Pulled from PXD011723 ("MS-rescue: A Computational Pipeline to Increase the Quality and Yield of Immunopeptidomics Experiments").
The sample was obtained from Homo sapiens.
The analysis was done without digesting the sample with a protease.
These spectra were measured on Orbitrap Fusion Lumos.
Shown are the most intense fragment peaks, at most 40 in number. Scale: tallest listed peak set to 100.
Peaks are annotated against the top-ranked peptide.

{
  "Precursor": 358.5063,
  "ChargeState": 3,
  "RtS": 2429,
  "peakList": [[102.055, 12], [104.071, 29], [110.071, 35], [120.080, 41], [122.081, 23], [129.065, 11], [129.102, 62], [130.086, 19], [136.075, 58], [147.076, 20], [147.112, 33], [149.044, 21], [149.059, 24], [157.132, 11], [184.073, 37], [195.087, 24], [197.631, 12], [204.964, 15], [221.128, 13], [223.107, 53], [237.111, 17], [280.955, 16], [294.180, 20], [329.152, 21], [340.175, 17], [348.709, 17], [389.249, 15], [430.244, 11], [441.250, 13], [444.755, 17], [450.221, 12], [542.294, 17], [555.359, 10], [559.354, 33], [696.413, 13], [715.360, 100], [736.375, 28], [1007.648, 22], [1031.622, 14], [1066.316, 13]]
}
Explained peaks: imm(H) at 110.071, imm(F) at 120.080, y1-H2O at 129.102, y1-NH3 at 130.086, imm(Y) at 136.075, a2 at 147.076, y1 at 147.112, y3++ at 221.128, y2 at 294.180, y3 at 441.250, y7++ at 450.221, y4 at 542.294, y6 at 736.375
Candidate peptides:
  SSYGHTFFK (firm, 99%)
PTMs: none; Elemental formula: C51H68N12O14; Monoisotopic mass: 1072.4978 Da; Precursor error: -0.7 ppm; Bond coverage: 6 of 8; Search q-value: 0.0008; Neutral mass: 1072.497 Da; Residues whose order the peaks leave open: G4-H5